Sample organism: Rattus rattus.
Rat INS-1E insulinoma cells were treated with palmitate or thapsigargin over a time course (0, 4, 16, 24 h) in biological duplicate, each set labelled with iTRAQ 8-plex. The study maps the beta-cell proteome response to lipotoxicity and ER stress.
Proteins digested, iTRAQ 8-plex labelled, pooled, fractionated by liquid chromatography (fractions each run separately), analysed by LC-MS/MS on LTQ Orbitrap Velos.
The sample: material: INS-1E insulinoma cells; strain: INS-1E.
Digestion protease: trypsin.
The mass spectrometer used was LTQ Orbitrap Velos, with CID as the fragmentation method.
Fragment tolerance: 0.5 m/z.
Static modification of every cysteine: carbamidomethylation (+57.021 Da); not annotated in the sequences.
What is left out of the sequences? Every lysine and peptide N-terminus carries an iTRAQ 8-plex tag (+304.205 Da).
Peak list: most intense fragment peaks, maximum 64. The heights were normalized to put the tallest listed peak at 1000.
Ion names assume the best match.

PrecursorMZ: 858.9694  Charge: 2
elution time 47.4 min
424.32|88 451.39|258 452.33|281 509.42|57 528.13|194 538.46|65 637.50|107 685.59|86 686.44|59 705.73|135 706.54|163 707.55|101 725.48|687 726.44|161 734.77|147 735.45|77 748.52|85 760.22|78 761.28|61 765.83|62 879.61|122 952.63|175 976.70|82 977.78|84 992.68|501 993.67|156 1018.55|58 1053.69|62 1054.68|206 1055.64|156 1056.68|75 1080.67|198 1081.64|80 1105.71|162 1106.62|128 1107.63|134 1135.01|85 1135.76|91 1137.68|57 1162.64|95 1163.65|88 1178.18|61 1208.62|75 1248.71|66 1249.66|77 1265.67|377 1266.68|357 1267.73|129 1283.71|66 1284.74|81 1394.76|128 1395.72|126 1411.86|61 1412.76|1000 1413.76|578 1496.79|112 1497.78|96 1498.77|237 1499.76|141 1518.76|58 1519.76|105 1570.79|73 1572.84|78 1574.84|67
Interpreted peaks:
m/z 451.39: y1 +K
m/z 637.50: y3 +GE
m/z 879.61: y5 +NQ
m/z 992.68: y6 +L
m/z 1107.63: y7 +D
m/z 1208.62: y8 +T
m/z 1265.67: y9 +G
m/z 452.33: b1 +F
m/z 509.42: b2 +G
m/z 725.48: b4 +TD
m/z 952.63: b6 +LN
m/z 1080.67: b7 +Q
m/z 1137.68: b8 +G
m/z 748.52: y4-17
m/z 1249.66: b9-17
m/z 424.32: a1
m/z 726.44: b4 iso1
m/z 993.67: y6 iso1
m/z 1081.64: b7 iso1
Putative IDs:
1. FGTDLNQGEK, firm
Modified residues: only the fixed ones | Precursor mass error: -3.6 ppm | Intensity explained: 37% | Backbone bonds with an ion: 9 of 9 | Neutral mass: 1715.924 Da | Stretches of unproven order: none